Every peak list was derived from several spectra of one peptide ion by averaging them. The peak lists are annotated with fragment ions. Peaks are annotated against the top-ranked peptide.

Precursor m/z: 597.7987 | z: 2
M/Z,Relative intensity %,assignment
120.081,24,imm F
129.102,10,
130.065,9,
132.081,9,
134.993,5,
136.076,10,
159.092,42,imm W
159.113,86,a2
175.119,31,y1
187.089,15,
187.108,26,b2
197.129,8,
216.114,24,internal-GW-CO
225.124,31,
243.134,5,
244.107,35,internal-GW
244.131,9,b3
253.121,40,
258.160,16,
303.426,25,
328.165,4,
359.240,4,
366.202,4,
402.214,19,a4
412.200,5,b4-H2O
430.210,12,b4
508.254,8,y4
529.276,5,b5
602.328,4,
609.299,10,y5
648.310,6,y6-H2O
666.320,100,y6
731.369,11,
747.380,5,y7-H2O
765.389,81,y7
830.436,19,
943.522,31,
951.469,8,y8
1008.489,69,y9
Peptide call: SVGWVGTFADR (almost certain)
Modifications: none
Share of listed intensity explained: 70%
Backbone bonds with an ion: 7 of 10
Order not shown by the fragments: S1-V2, F8-D10

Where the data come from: Species sampled: Escherichia coli. These are HCD spectra.